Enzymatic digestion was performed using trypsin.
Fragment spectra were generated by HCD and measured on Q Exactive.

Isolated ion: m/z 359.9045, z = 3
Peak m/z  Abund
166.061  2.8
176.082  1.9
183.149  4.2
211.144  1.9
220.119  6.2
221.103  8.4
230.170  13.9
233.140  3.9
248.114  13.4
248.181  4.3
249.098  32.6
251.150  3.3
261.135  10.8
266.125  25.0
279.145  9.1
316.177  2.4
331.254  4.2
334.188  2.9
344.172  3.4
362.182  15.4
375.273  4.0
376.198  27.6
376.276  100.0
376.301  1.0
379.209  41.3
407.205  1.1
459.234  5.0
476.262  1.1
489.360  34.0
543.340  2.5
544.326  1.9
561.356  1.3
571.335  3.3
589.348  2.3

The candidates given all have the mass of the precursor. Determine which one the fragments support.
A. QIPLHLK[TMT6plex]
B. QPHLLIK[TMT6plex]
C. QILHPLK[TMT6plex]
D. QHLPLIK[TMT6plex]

Option D, QHLPLIK[TMT6plex]. The b and y ions that match come to 3 for A, 4 for B, 3 for C and 6 for D.

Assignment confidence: very strong, 99%
Fragment assignments:
| m/z | ion |
|---|---|
| 376.276 | y1 |
| 489.360 | y2 |
| 266.125 | b2 |
| 379.209 | b3 |
| 476.262 | b4 |
| 589.348 | b5 |
| 248.114 | b2-H2O |
| 249.098 | b2-NH3 |
| 362.182 | b3-NH3 |
| 459.234 | b4-NH3 |
| 571.335 | b5-H2O |
| 183.149 | internal LP-CO |
| 211.144 | internal LP |
| 251.150 | internal HL |
| 230.170 | cleaved tag |